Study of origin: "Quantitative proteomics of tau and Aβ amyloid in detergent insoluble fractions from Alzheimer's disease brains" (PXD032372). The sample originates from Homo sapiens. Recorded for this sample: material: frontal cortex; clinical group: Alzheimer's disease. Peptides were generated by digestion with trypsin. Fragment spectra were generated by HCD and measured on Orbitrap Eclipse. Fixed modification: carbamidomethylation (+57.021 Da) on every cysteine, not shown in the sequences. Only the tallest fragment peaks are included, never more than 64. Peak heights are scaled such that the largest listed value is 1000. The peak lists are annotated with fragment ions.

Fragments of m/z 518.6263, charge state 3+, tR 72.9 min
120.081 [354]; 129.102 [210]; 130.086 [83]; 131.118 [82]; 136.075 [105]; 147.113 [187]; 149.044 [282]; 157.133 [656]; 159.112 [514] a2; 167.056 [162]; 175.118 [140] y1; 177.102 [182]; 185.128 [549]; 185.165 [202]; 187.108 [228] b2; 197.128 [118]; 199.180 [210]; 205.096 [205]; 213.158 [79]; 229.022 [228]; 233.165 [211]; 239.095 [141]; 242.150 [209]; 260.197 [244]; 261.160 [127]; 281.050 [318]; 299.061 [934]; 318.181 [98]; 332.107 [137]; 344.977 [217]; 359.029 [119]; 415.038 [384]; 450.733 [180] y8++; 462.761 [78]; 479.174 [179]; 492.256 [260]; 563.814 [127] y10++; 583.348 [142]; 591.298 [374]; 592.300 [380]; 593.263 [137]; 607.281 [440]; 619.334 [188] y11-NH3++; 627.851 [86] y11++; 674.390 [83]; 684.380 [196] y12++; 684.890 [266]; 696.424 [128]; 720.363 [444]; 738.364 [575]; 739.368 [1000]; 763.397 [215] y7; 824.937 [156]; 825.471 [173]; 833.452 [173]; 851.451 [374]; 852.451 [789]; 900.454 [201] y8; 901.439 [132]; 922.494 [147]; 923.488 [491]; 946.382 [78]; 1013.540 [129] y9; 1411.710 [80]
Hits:
1. SVLQLLHSTSDVVR 90%
Molecular formula: C67H116N20O22; Intensity explained: 14%; Bond coverage: 7 of 13; Protein: LisH domain-containing protein ARMC9 (ARMC9, Q7Z3E5); Location: 375-388; Species: Homo sapiens; Precursor neutral mass: 1552.857 Da; Order not shown by the fragments: S1-V2, S8-V13
Probably mixed in: GFLIDGYPR/2 at m/z 519.27, with b2 = 205.096; b3 = 318.181; y4 = 492.256; y5 = 607.281; y6 = 720.363; y7 = 833.452